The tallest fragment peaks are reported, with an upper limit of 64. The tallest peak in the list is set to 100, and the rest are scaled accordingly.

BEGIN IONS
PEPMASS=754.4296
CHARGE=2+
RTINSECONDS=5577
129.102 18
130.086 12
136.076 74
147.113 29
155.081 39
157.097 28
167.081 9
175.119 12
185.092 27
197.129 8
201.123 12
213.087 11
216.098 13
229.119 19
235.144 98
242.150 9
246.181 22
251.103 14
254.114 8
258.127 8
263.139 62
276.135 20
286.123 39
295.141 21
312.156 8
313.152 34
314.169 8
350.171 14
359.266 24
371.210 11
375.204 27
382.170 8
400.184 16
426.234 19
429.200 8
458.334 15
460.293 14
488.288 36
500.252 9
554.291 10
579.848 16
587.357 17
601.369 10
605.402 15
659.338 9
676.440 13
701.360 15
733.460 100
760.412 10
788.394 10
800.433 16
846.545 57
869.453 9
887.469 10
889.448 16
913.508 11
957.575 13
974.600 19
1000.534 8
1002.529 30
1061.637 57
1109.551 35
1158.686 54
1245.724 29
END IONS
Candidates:
#1 VYSPSQIGAFVLVK, confident, 99%
Elemental formula: C72H114N16O19; Theoretical neutral mass: 1506.8446 Da; Error: +0.0 ppm; Bond coverage: 12 of 13; Neutral mass: 1506.845 Da
Explained peaks:
| m/z | ion |
|---|---|
| 733.46 | y7 |
| 235.14 | a2 |
| 136.08 | immonium Y |
| 263.14 | b2 |
| 846.55 | y8 |
| 1061.64 | y10 |
| 1158.69 | y11 |
| 313.15 | internal PSQ |
| 1245.72 | y12 |
| 147.11 | y1 |
| 157.10 | internal SP-CO |
| 375.20 | internal GAFV |
| 185.09 | internal SP |
| 359.27 | y3 |
| 246.18 | y2 |
| 295.14 | internal PSQ-H2O |
| 276.14 | internal GAF |
| 974.60 | y9 |
| 426.23 | internal PSQI |
| 129.10 | y1-H2O |
| 579.85 | y11++ |
| 400.18 | internal SPSQ |
| 605.40 | y5 |
| 458.33 | y4 |
| 350.17 | b3 |
| 251.10 | internal YS |
| 957.58 | y9-NH3 |
| 676.44 | y6 |
| 216.10 | internal SQ |
| 130.09 | y1-NH3 |
| 554.29 | internal PSQIGA |
| 242.15 | internal QI |
| 167.08 | internal SP-H2O |

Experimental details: Experimental condition: organism: Cuerna striata; material: spermatostyles (pooled from several males); extract: SDS-PAGE gel slice, in-gel tryptic digest; fraction: gel slice 2. For digestion, trypsin was used. For these measurements the instrument was Orbitrap Fusion Lumos.